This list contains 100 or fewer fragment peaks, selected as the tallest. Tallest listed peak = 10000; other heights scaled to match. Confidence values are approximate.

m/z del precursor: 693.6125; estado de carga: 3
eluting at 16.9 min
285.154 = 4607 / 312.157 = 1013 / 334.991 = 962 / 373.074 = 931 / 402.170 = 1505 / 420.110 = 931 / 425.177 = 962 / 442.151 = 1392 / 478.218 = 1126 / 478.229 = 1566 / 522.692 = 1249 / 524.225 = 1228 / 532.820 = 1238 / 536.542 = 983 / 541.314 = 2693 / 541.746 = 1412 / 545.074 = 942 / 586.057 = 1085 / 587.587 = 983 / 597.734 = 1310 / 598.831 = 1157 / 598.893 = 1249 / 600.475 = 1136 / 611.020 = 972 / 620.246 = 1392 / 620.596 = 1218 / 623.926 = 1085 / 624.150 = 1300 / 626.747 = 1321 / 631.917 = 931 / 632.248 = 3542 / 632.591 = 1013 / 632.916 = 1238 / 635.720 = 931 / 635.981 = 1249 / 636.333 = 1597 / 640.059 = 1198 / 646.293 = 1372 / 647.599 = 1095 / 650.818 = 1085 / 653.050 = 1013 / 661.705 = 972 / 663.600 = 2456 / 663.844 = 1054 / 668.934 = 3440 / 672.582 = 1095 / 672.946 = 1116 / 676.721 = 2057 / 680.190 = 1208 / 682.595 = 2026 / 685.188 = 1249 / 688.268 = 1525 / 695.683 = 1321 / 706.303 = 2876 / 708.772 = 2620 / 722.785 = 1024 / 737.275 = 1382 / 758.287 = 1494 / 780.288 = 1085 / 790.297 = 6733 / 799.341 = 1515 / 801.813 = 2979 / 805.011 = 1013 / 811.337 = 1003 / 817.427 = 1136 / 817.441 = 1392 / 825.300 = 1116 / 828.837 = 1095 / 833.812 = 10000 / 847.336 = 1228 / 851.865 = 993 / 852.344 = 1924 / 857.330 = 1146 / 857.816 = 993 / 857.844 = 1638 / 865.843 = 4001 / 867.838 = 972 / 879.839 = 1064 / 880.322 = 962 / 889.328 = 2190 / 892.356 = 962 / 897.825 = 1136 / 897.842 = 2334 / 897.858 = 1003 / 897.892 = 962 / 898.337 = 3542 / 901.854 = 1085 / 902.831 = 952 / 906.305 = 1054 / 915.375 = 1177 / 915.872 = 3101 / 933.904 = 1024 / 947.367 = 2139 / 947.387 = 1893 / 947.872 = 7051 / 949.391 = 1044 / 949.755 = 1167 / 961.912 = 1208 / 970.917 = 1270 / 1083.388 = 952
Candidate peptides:
* GQVQSYM(+15.99)EHHC(+57.02)NNSTDR (prob. 75%)
Fragment matches:
mz,ion
833.812,y13++
790.297,y12++
285.154,b3
865.843,y14-CH4SO++
898.337,y14++ isotope
801.813,y13-CH4SO++
706.303,y6
708.772,y11++
897.842,y14++
889.328,y14-NH3++
947.387,y15++
478.229,y4
646.293,b6-NH3
626.747,y10-NH3++
915.375,y15-CH4SO++
825.300,y13-NH3++
631.917,y15+++

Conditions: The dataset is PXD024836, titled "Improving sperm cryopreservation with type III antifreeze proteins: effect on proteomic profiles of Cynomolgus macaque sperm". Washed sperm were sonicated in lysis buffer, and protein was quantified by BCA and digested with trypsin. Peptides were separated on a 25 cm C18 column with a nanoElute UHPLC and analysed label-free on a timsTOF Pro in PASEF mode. Experimental condition: organism: Macaca fascicularis; material: sperm. Proteins were digested with trypsin. Note that the instrument was timsTOF Pro.